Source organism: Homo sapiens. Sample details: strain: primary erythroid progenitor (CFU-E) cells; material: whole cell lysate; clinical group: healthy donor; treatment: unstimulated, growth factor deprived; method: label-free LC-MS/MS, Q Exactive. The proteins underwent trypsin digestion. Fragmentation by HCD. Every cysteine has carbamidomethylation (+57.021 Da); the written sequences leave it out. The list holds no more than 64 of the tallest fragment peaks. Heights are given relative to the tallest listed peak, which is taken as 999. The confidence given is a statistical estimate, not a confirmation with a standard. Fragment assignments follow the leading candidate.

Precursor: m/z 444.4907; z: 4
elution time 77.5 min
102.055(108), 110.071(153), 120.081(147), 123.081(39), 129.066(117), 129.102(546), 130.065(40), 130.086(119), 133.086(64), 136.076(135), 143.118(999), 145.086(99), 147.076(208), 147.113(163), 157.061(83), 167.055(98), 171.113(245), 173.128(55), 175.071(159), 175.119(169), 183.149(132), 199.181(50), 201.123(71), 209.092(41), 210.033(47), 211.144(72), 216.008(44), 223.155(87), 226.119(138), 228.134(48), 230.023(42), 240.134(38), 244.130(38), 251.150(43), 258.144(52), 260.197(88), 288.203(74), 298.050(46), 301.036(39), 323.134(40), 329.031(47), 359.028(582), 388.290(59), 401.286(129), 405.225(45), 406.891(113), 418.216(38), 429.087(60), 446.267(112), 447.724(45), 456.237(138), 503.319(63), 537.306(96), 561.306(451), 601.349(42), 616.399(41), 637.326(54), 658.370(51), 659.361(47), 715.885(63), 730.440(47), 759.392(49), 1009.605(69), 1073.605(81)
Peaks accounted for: [(147.113, "y1 +K"), (260.197, "y2 +L"), (388.290, "y3 +K"), (503.319, "y4 +D"), (616.399, "y5 +L"), (730.440, "y6 +N"), (1073.605, "y9 +PM[Oxidation]V"), (537.306, "y9++"), (601.349, "y10++ +K"), (658.370, "y11++ +N"), (715.885, "y12++ +D"), (759.392, "y13++ +S"), (171.113, "b2 +GL"), (258.144, "b3 +S"), (129.102, "y1-H2O"), (130.086, "y1-NH3"), (1009.605, "y9-CH4SO"), (240.134, "b3-H2O"), (143.118, "a2")]
Best hit: GLSSDNKPM[Oxidation]VNLDKLK (near certain)
Theoretical neutral mass: 1773.9295 Da
Precursor error: +2.4 ppm
Share of listed intensity explained: 39%
Protein: SAP domain-containing ribonucleoprotein (SARNP, P82979)
Protein positions: 136-151
Species: Homo sapiens
Measured neutral mass: 1773.934 Da